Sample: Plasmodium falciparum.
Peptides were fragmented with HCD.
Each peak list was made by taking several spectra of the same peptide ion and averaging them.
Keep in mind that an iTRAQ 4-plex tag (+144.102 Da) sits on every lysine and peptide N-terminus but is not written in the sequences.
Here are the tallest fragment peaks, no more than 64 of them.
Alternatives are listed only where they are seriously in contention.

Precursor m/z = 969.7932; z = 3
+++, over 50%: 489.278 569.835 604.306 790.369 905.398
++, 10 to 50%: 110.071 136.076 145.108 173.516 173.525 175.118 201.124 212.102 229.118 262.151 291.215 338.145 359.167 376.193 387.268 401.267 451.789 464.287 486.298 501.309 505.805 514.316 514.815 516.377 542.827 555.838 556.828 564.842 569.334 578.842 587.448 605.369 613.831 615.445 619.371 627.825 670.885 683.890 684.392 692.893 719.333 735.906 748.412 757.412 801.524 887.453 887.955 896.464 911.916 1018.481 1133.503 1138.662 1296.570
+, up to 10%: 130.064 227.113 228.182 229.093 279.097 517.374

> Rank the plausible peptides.
VKVWTS(ph)GQVEEYDLDADDINSR
How sure: 0.90
Alternatives: VKVWT(ph)SGQVEEYDLDADDINSR, 0.05

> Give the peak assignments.
m/z 175.118: y1
m/z 262.151: y2
m/z 376.193: y3
m/z 489.278: y4
m/z 604.306: y5
m/z 719.333: y6
m/z 790.369: y7
m/z 905.398: y8
m/z 1018.481: y9
m/z 1133.503: y10
m/z 1296.570: y11
m/z 516.377: b2
m/z 615.445: b3
m/z 801.524: b4
m/z 401.267: b4²⁺
m/z 451.789: b5²⁺
m/z 627.825: b8²⁺
m/z 359.167: y3-NH3
m/z 486.298: b6-H3PO4²⁺
m/z 514.815: b7-H3PO4²⁺
m/z 578.842: b8-H3PO4²⁺
m/z 692.893: b10-H3PO4²⁺
m/z 757.412: b11-H3PO4²⁺
m/z 896.464: b13-H3PO4²⁺
m/z 587.448: a3
m/z 201.124: int(VE-CO)
m/z 229.118: int(VE)
m/z 279.097: int(YD)
m/z 136.076: immonium Y
m/z 145.108: whole tag
m/z 517.374: b2 M+1

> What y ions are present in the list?
y1, y2, y3, y4, y5, y6, y7, y8, y9, y10 and y11.

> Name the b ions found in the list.
b2, b3, b4, b5 and b8.

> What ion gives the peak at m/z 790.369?
The annotation at m/z 790.369 is y7, which stands for the last 7 residues (ADDINSR), charge 1+.